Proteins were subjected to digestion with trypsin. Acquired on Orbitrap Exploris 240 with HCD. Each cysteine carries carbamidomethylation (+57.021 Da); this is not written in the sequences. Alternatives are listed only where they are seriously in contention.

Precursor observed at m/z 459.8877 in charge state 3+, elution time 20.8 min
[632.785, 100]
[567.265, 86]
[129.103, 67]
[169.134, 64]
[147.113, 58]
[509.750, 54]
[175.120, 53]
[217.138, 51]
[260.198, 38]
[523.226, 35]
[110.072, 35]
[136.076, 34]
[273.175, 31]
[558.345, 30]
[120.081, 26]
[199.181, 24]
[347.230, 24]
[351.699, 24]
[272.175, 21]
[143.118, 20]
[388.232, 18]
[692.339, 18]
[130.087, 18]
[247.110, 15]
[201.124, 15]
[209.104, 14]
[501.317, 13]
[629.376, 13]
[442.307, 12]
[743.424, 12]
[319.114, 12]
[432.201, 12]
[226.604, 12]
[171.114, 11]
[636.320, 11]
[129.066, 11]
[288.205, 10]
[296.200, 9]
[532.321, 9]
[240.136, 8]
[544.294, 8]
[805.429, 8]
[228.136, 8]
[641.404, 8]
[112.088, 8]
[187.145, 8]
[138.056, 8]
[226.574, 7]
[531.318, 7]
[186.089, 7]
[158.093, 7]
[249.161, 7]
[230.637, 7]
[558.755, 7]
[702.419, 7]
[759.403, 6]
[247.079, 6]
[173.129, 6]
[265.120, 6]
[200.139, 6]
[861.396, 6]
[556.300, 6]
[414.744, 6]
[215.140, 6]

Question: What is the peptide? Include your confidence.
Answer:
1. IMDSNDLERER (0.99)

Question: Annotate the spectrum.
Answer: 175.12 (y1) | 230.64 (y3++) | 351.70 (y5++) | 509.75 (y8++) | 567.27 (y9++) | 632.79 (y10++) | 158.09 (y1-NH3) | 558.76 (y9-NH3++) | 217.14 (a2) | 112.09 (imm(R-NH3))

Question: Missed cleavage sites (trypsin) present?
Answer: 1 missed: after R9.

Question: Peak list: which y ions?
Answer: y1, y3, y5, y8, y9 and y10.

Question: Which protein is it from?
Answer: Putative elongation factor TypA-like SVR3, chloroplastic (SVR3, F4K410), residues 119 to 129 (not unique: other genes encoding it, 2).

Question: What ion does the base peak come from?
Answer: m/z 632.785 represents y10++, namely the last 10 residues (MDSNDLERER), charge 2+.